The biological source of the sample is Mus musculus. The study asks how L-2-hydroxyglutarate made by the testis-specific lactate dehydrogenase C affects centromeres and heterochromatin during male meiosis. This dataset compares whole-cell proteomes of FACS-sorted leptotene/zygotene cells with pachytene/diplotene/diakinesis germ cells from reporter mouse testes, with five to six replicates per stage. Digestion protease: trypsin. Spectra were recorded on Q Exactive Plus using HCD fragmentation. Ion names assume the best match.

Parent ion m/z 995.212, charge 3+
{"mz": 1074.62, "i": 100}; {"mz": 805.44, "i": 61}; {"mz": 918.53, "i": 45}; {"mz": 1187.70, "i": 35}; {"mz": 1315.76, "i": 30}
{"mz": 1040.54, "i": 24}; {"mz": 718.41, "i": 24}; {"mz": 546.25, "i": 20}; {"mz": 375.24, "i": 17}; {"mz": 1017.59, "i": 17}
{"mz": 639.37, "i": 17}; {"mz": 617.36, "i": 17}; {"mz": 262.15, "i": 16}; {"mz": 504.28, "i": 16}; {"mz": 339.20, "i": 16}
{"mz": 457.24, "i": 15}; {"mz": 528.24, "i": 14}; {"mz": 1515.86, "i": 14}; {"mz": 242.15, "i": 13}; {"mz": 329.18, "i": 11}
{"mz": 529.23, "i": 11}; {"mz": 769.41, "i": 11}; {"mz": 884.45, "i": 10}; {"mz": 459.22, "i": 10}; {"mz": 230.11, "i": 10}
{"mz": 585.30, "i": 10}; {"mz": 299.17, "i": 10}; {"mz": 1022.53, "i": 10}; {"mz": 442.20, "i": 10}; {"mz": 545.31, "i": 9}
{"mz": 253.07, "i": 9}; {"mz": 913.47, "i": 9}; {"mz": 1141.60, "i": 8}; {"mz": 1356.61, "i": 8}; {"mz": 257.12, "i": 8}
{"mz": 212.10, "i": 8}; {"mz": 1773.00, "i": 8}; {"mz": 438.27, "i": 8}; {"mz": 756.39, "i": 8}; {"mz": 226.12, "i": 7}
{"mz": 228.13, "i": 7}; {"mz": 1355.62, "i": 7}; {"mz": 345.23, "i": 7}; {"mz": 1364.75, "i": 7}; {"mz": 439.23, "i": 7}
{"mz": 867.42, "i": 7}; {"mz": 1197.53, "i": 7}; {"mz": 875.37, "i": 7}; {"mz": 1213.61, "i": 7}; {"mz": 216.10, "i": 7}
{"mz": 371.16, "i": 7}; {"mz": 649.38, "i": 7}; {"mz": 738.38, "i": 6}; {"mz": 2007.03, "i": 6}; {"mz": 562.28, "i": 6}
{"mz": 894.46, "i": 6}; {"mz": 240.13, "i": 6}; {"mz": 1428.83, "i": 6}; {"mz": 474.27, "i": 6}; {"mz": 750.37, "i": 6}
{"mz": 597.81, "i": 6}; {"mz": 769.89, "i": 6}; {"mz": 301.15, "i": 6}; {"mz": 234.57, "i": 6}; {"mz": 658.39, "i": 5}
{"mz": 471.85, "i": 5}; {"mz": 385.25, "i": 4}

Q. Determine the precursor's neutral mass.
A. Multiplying (m/z − 1.00728) by 3 gives a neutral mass of 2982.614 Da.

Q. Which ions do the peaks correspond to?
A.
y2 +SR: 262.15
y3 +L: 375.24
y4 +E: 504.28
y5 +L: 617.36
y6 +T: 718.41
y7 +S: 805.44
y8 +L: 918.53
y9 +V: 1017.59
y10 +G: 1074.62
y11 +L: 1187.70
y12 +Q: 1315.76
y12^2: 658.39
y13 +L: 1428.83
y14 +S: 1515.86
b2 +QT: 230.11
b5 +TGA: 459.22
b6 +S: 546.25
b8 +PL: 756.39
b9 +Q: 884.45
b11 +GV: 1040.54
b12 +T: 1141.60
y12-H2O^2: 649.38
b2-H2O: 212.10
b4-NH3: 371.16
b5-NH3: 442.20
b6-H2O: 528.24
b6-NH3: 529.23
b8-H2O: 738.38
b9-NH3: 867.42
b11-H2O: 1022.53
int(QS): 216.10
int(LQ): 242.15
int(QQ): 257.12
int(LQG): 299.17
int(TAQ): 301.15
int(QSL): 329.18
int(PLQ): 339.20
int(QQSL): 457.24

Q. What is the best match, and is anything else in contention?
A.
  QTTGASPLQGVTAQQSLQLGVLSTLELSR - 0.99

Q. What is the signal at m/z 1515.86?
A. That's y14 at m/z 1515.86, in other words the last 14 residues (SLQLGVLSTLELSR), charge 1+.

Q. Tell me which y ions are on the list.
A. y2, y3, y4, y5, y6, y7, y8, y9, y10, y11, y12, y13 and y14.